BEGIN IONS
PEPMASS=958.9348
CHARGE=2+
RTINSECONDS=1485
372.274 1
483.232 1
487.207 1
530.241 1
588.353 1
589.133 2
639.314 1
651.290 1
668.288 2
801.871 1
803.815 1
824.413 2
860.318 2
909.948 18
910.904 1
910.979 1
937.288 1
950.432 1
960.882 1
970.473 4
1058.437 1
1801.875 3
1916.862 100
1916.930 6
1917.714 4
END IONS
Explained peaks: {"588.353": "y5-H3PO4", "651.290": "y11 2+", "824.413": "y15-H3PO4 2+", "909.948": "precursor-H3PO4 2+", "950.432": "precursor-NH3 2+", "970.473": "y8", "1916.862": "precursor"}
Proposed peptides:
1. GNIETTSEDGQVFS[Phospho]PKK [90%]
Modified residues: phosphorylation on S14
Molecular formula: C78H126N21O33P
Theoretical neutral mass: 1915.8565 Da
Precursor error: -0.7 ppm
Matched intensity: 79%
Backbone bonds with an ion: 2 of 16
Protein: Zinc finger CCCH domain-containing protein 13 (ZC3H13, Q5T200)
Taxon: Homo sapiens
Neutral mass: 1915.855 Da

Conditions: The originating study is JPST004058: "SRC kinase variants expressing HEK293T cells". Sample species: Homo sapiens. Experimental condition: strain: HEK293T; material: cell lysate; extract: TiO2 phosphopeptide enrichment. Protease for the digest: trypsin.